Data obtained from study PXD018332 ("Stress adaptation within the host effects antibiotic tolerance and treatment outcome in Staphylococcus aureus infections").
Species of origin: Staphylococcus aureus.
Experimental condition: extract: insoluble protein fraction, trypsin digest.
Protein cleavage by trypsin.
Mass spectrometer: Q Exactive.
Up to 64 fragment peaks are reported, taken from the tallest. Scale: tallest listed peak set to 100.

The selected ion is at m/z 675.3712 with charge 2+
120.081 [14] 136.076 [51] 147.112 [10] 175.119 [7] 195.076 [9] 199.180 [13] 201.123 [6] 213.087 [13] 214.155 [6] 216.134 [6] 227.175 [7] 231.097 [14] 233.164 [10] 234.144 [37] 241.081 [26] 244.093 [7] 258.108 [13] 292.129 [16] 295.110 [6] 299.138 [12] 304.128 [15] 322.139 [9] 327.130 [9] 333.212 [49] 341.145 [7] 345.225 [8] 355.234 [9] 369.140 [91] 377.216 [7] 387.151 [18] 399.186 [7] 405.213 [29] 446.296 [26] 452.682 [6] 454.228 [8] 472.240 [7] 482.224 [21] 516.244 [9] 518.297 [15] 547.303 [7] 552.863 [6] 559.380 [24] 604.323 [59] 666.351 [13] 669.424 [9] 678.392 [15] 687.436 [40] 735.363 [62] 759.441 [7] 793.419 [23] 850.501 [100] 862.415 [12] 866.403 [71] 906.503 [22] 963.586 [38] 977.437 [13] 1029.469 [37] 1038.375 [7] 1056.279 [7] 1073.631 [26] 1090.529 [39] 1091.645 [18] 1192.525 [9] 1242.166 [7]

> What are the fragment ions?
y1+ +K = 147.112, y2+ +S = 234.144, y3+ +V = 333.212, y4+ +I = 446.296, y5+ +L = 559.380, y6+ +Q = 687.436, y7+ +Y = 850.501, y8+ +L = 963.586, y9+ +Q = 1091.645, b3+ +EEQ = 387.151, y2-H2O+ = 216.134, y6-H2O+ = 669.424, y9-H2O+ = 1073.631, b2-H2O+ = 241.081, b3-H2O+ = 369.140, b4-H2O+ = 482.224, a2+ = 231.097, int. LI-CO = 199.180, int. LI = 227.175, int. EQ = 258.108, int. YQ = 292.129, int. QLI = 355.234, int. QLY = 405.213, int. LYQL = 518.297, immonium Y = 136.076

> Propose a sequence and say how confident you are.
EEQLYQLIVSK (prob. 99%)
Another precursor seems to contribute: ASYYMMGAMLGR (2+), giving y1+ = 175.119, b3+ = 322.139, y3+ = 345.225, y5+ = 547.303, y6+ = 604.323, y7+ = 735.363, y8+ = 866.403, y9+ = 1029.469, y10+ = 1192.525